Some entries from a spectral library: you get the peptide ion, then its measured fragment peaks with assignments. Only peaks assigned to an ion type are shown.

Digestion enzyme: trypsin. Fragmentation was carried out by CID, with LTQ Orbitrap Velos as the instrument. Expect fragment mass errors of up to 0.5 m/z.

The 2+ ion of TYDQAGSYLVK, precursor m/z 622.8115
[237.05,32] a(2)
[246.18,3] y(2)
[265.03,19] b(2)
[359.28,4] y(3)
[380.08,11] b(3)
[381.23,2] b(3) iso1
[508.26,9] b(4)
[509.21,3] b(4) iso1
[522.33,6] y(4)
[523.48,2] y(4) iso1
[551.24,2] a(5)
[561.18,13] b(5)-H2O
[579.17,25] b(5)
[580.24,5] b(5) iso1
[609.36,8] y(5)
[613.69,28] precursor-H2O^2
[666.36,59] y(6)
[667.41,15] y(6) iso1
[723.38,2] b(7)
[737.41,38] y(7)
[738.41,11] y(7) iso1
[848.46,3] y(8)-NH3
[865.48,25] y(8)
[866.47,6] y(8) iso1
[868.43,3] b(8)-H2O
[869.63,2] b(8)-H2O iso1
[963.51,6] y(9)-NH3
[964.53,4] y(9)-NH3 iso1
[980.51,100] y(9)
[981.49,39] y(9) iso1
[999.50,5] b(9)
[1080.47,6] b(10)-H2O
[1098.52,12] b(10)
[1099.51,6] b(10) iso1
Match confidence: high

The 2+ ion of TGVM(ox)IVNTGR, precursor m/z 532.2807
[175.13,5] y(1)
[258.15,13] b(3)
[333.25,15] y(3)
[387.19,6] b(4)-H2O
[403.79,46] y(7)^2
[405.17,46] b(4)
[406.27,7] b(4) iso1
[447.27,74] y(4)
[448.31,12] y(4) iso1
[453.37,67] y(8)^2
[481.98,13] y(9)^2
[490.27,19] a(5)
[523.15,93] precursor-H2O^2
[546.34,100] y(5)
[547.34,20] y(5) iso1
[589.38,7] a(6)
[599.26,5] b(6)-H2O
[617.33,32] b(6)
[618.41,13] b(6) iso1
[659.41,85] y(6)
[660.47,21] y(6) iso1
[731.39,6] b(7)
[806.46,83] y(7)
[807.50,30] y(7) iso1
[815.44,4] b(8)-NH3
[832.47,4] b(8)
[905.58,4] y(8)
Match confidence: high

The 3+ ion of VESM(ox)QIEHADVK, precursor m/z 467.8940
[201.07,7] a(2)
[229.07,9] b(2)
[246.14,18] y(2)
[432.32,2] y(4)
[569.90,25] b(10)-H2O^2
[578.90,63] b(10)^2
[587.45,100] y(10)^2
[651.96,22] y(11)^2
Match confidence: high

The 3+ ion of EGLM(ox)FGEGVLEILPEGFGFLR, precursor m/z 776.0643
[461.83,20] y(8)^2
[492.37,4] y(4)
[518.46,4] y(9)^2
[525.37,3] b(10)^2
[589.85,16] b(11)^2
[637.40,5] b(12)-H2O^2
[646.43,48] b(12)^2
[694.03,2] b(13)-H2O^2
[696.31,6] y(6)
[697.45,1] y(6) iso1
[702.80,24] b(13)^2
[825.51,3] y(7)
[922.51,100] y(8)
[923.50,25] y(8) iso1
[936.37,5] b(9)
[946.38,2] b(18)^2
[1020.00,2] b(19)^2
[1035.57,8] y(9)
[1036.57,3] y(9) iso1
[1049.39,3] b(10)
[1076.48,2] b(20)^2
[1160.58,2] b(11)-H2O
[1178.65,16] b(11)
[1179.66,5] b(11) iso1
[1273.57,2] b(12)-H2O
[1291.61,17] b(12)
[1292.59,6] b(12) iso1
[1404.69,12] b(13)
[1405.67,6] b(13) iso1
Match confidence: high

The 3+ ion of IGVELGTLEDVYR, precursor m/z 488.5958
[175.09,7] y(1)
[338.22,34] y(2)
[383.22,37] b(8)-H2O^2
[392.20,15] b(8)^2
[397.65,21] y(6)^2
[399.31,18] b(4)
[437.19,16] y(3)
[456.92,38] b(9)^2
[476.67,45] y(8)^2
[512.31,18] b(5)
[514.35,10] b(10)^2
[533.31,12] y(9)^2
[552.31,75] y(4)
[563.91,13] b(11)^2
[670.39,25] b(7)
[676.11,100] y(12)^2
[681.36,62] y(5)
[783.58,16] b(8)
[794.46,8] y(6)
[1027.65,7] b(10)
Match confidence: high